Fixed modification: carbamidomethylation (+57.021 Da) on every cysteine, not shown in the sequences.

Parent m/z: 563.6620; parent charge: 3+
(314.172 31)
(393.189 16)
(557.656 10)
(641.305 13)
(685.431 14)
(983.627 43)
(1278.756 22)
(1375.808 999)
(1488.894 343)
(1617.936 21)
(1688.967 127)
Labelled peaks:
* 983.63 = y8
* 1278.76 = y11
* 1375.81 = y12
* 1488.89 = y13
* 1617.94 = y14
* 314.17 = b3
* 685.43 = y5-NH3
* 557.66 = prec-H2O³⁺
* 1688.97 = prec
* 393.19 = PGTH internal
Peptide call: AELPGTHPLASK[hydroxyisobutyryl]LLR
Estimated probability: 35%
Lower-ranked matches: none of these (65%)
Neutral mass: 1687.964 Da

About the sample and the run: The specimen is from Mus musculus. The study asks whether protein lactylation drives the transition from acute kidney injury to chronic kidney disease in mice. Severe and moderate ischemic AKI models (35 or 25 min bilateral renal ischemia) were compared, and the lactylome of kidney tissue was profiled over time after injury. Recorded for this sample: material: kidney. The protease here was trypsin. The measurements were made on timsTOF Pro. Multiply charged fragments may be listed at their singly charged m/z, since the data were charge-deconvoluted.